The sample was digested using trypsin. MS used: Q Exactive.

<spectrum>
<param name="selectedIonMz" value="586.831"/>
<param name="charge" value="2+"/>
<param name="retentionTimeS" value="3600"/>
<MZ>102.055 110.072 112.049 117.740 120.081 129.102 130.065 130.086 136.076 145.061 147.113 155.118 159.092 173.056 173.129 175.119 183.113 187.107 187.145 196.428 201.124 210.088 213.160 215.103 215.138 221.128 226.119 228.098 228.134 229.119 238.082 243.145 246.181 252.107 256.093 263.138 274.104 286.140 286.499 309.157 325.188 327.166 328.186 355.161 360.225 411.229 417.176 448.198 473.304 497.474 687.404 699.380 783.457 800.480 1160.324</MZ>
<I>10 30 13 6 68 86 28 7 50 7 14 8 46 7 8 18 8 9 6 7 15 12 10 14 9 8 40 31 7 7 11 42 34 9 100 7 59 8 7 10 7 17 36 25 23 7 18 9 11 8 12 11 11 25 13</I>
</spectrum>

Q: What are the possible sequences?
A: DGTVLDVINKV
Certainty: almost certain

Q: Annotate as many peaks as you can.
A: {"256.093": "b3-H2O", "274.104": "b3", "328.186": "VLD internal", "246.181": "y2", "800.480": "y7", "355.161": "b4-H2O", "360.225": "y3", "687.404": "y6", "783.457": "y7-NH3", "473.304": "y4", "173.056": "b2", "145.061": "a2"}

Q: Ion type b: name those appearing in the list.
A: b2 and b3.

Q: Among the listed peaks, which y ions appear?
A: y2, y3, y4, y6 and y7.